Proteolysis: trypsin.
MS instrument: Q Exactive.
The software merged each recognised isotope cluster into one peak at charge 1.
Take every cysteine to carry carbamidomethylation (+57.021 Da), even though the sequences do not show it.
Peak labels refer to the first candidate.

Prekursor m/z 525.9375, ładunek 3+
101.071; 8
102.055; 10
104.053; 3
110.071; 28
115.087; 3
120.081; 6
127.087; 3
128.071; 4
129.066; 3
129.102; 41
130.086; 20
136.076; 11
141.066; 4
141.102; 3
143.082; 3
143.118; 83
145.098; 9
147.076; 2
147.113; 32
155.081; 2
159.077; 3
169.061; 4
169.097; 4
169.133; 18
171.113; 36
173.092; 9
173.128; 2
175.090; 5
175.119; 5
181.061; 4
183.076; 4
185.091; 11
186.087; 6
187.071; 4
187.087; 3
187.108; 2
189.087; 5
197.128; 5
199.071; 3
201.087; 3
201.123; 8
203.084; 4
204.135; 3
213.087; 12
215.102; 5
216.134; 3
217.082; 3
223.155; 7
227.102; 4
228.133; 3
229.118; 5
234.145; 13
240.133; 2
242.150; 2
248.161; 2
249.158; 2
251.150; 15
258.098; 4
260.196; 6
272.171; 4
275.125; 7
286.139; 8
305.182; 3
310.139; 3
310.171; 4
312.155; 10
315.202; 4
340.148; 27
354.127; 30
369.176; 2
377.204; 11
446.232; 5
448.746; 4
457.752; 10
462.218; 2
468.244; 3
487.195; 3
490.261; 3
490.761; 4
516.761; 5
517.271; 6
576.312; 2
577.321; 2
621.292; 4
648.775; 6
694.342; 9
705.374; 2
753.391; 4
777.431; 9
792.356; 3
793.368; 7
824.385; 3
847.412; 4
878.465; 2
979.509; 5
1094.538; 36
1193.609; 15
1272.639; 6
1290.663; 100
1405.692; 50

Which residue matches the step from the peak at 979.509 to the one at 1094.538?
The distance between the peaks is 115.029, which fits the residue mass of aspartate (D), 115.027.

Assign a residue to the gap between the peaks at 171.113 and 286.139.
The residue mass of aspartate (D) is 115.027, which matches the gap of 115.026.

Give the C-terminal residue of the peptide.
K = lysine.

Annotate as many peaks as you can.
147.113 is y1+, 234.145 is y2+, 305.182 is y3+, 878.465 is y8+, 979.509 is y9+, 490.261 is y9++, 1094.538 is y10+, 1193.609 is y11+, 1290.663 is y12+, 1405.692 is y13+, 171.113 is b2+, 286.139 is b3+, 129.102 is y1-H2O+, 130.086 is y1-NH3+, 216.134 is y2-H2O+, 694.342 is y13-H2O++, 143.118 is a2+, 141.066 is internal-AS-H2O, 145.098 is internal-TA-CO, 155.081 is internal-TA-H2O, 159.077 is internal-AS, 169.133 is internal-PV-CO, 173.092 is internal-TA, 185.091 is internal-DP-CO, 187.108 is internal-VD-CO, 189.087 is internal-TS, 197.128 is internal-PV, 199.071 is internal-DT-H2O, 213.087 is internal-DP, 215.102 is internal-VD, 217.082 is internal-DT, 312.155 is internal-VDP, 446.232 is internal-TTSR, 101.071 is Q immonium, 490.761 is y9++ 13C

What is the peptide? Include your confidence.
1) AVDPVDTTSRQTASK, firm, 99%

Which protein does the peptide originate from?
Tetraspanin (cd81b, Q6AZB9), residues 134 to 148.

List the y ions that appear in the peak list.
y1, y2, y3, y8, y9, y10, y11, y12 and y13.

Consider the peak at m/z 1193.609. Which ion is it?
Assignment for m/z 1193.609: y11+, i.e. the last 11 residues (VDTTSRQTASK), charge 1+.